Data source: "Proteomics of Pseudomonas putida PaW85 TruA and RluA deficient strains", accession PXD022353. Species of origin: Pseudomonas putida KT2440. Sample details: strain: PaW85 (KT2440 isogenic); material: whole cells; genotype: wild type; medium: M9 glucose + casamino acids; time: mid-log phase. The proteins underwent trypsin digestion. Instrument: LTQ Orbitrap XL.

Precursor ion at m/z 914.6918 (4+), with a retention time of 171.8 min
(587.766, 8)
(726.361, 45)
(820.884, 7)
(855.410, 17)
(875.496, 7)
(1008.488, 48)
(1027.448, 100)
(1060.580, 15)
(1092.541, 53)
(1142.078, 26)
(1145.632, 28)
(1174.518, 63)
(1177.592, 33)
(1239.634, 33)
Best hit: VLGAMFNDEKYFAHHAALPAVAQFGDEGAANHTR
Confidence in the match: low
Peak labels:
587.766 y11++
726.361 y7
820.884 y16++
855.410 y8
1008.488 b18++
1027.448 y10
1092.541 b20++
1142.078 b21++
1174.518 y11
1177.592 b22++